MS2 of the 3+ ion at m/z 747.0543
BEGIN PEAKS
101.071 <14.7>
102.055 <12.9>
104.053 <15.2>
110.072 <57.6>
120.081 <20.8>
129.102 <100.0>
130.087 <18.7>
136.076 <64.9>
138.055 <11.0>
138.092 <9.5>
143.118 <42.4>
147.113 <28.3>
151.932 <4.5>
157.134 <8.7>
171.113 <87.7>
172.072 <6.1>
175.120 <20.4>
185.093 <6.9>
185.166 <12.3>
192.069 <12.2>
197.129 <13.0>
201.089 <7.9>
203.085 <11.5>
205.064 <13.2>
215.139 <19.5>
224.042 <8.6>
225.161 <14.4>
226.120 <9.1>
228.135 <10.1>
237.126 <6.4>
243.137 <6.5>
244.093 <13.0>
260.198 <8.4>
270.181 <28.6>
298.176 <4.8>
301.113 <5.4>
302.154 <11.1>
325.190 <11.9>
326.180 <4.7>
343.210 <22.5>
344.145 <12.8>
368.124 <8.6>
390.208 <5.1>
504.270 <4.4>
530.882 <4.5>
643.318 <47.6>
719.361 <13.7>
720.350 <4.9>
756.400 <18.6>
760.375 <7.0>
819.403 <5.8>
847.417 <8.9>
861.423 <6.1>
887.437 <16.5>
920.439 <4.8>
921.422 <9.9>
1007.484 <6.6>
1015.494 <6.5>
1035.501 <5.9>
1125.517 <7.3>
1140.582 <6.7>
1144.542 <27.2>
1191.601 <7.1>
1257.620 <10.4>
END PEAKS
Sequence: VAVLNDQNKIEQMLGNEPAR
ID confidence: confident, 99%
PTMs: none | Chemical formula: C94H159N29O32S | Cleavages seen: 10 of 19 | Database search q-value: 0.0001 | Order not shown by the fragments: V1-A2, L4-K9, G15-E17, P18-A19
Annotated peaks: 101.071 [immonium Q]; 102.055 [immonium E]; 104.053 [immonium M]; 143.118 [a2]; 171.113 [b2]; 175.120 [y1]; 270.181 [b3]; 301.113 [GNE internal]; 302.154 [MLG internal]; 326.180 [y3-17]; 343.210 [y3]; 643.318 [y6]; 756.400 [y7]; 887.437 [y8]; 920.439 [y16-17(2+)]; 1015.494 [y9]; 1144.542 [y10]; 1257.620 [y11]

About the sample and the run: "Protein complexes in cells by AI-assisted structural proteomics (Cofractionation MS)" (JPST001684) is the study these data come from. This sample is of Bacillus subtilis subsp. subtilis str. 168 origin. Sample details: strain: 168. Digested with trypsin. Which instrument? Q Exactive.